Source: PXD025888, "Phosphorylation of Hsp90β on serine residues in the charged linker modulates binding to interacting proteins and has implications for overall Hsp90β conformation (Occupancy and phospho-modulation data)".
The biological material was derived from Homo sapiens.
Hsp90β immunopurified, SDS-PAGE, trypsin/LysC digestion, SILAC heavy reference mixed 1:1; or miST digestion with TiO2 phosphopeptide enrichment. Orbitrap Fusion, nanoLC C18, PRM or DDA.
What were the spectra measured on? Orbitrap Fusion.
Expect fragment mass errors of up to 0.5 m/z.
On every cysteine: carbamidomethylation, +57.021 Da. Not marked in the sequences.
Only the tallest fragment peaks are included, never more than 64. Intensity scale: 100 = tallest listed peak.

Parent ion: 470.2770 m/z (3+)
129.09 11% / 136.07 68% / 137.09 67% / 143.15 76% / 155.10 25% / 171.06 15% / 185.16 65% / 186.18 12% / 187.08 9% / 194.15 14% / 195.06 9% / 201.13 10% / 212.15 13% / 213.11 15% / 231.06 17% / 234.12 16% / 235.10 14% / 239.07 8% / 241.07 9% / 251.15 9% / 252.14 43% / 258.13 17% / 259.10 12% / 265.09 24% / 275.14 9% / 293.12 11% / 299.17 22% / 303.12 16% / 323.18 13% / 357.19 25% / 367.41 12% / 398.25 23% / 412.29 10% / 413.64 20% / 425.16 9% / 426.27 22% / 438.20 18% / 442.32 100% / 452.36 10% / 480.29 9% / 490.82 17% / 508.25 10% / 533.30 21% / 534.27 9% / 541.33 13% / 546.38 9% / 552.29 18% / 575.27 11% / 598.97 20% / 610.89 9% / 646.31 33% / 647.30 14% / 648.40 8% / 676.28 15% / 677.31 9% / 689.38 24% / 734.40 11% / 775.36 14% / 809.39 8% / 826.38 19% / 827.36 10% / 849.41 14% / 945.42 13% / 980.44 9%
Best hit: IVSGIIHHTQAPK(+8)
Confidence: secure
Chemical formula: C57[13C]6H105N17[15N]2O17; Monoisotopic mass: 1407.8078 Da; Precursor error: +1.0 ppm; Intensity explained: 33%; Protein: Myotubularin-related protein 12 (MTMR12, Q9C0I1); Species: Homo sapiens; Residues whose order the peaks leave open: I1-V2, S3-G4, T9-Q10
Assignments:
y1: 155.10
a2: 185.16
b2: 213.11
y2-H2O: 234.12
y2: 252.14
y3: 323.18
b4: 357.19
y7++: 413.64
a5: 442.32
y5: 552.29
y11++: 598.97
y6: 689.38
y7: 826.38
y7 isotope: 827.36